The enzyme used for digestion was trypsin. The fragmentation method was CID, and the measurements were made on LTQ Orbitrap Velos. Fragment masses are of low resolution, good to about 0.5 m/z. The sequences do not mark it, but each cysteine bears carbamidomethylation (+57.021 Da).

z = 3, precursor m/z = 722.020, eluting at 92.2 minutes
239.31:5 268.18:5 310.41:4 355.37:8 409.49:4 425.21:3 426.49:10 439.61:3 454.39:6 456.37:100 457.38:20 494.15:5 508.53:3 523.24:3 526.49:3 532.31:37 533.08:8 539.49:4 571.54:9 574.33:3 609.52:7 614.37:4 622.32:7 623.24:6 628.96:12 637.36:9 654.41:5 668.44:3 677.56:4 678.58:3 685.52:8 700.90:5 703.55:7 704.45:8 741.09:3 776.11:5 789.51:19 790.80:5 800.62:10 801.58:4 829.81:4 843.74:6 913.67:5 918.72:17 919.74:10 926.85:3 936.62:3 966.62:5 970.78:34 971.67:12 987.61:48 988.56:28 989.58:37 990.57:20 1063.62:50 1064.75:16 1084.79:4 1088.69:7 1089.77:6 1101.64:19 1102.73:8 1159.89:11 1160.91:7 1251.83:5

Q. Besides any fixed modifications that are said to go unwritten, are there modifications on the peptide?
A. No.

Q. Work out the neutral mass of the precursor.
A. The expression (m/z − 1.00728) × 3 evaluates to 2163.038 Da.

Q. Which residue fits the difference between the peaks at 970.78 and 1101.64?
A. Observed 130.86, residue mass 131.04, matched to methionine (M).

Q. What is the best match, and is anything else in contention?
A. TAEQLAADIGMPDEVETVFK 0.99

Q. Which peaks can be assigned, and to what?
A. 426.49 [y7^2], 966.62 [y8 +D], 1063.62 [y9 +P], 532.31 [y9^2], 1251.83 [y11 +GM], 776.11 [y14^2 +ADI], 614.37 [b6], 685.52 [b7 +A], 800.62 [b8 +D], 913.67 [b9 +I], 970.78 [b10 +G], 1101.64 [b11 +M], 704.45 [y6-18], 987.61 [y18-18^2], 526.49 [b5-17], 668.44 [b7-17], 801.58 [b8+i], 971.67 [b10+i], 1064.75 [y9+i], 1102.73 [b11+i]

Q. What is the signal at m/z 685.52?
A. The ion b7 gives the peak at m/z 685.52; it corresponds to the first 7 residues (TAEQLAA), charge 1+.

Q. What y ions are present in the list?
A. y7, y8, y9, y11 and y14.

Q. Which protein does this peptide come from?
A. Glucose-6-phosphate isomerase (pgi, Q1CX51), residues 481 to 500.

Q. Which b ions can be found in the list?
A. b6, b7, b8, b9, b10 and b11.